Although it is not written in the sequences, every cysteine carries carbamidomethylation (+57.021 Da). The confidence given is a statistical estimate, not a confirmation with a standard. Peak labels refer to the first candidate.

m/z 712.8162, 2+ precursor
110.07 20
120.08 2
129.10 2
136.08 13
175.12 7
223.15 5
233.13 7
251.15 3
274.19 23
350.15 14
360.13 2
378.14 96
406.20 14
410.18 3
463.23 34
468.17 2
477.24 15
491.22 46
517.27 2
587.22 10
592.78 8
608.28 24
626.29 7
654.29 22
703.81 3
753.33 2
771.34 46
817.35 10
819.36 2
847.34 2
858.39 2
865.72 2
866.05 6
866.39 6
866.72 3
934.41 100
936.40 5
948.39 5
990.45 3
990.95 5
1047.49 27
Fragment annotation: 175.12 = y1 +R | 406.20 = y4 +GSS | 477.24 = y5 +A | 608.28 = y6 +M | 771.34 = y7 +Y | 934.41 = y8 +Y | 1047.49 = y9 +I | 592.78 = y10²⁺ +H | 378.14 = b3 +[-17.0265]-QEH | 491.22 = b4 +I | 654.29 = b5 +Y | 817.35 = b6 +Y | 948.39 = b7 +M | 753.33 = y7-H2O | 360.13 = b3-H2O | 350.15 = a3 | 463.23 = a4 | 626.29 = a5 | 703.81 = precursor-H2O²⁺ | 223.15 = HI-CO internal | 251.15 = HI internal | 110.07 = imm H | 136.08 = imm Y
Match: [-17.0265]-QEHIYYMAGSSR
Probability correct: 0.99
PTMs: cyclisation to pyroglutamate on the N-terminus
Molecular formula: C62H89N17O20S
Error: -0.8 ppm
Matched intensity: 86%
Bonds covered: 8 of 11
Neutral mass: 1423.618 Da
Residues whose order the peaks leave open: Q1-E2, G9-S11

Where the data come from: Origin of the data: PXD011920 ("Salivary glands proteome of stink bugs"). Recorded for this sample: material: salivary glands (mature females); extract: soluble protein, trypsin digest. Enzymatic digestion was performed using trypsin. Instrument = Q Exactive Plus.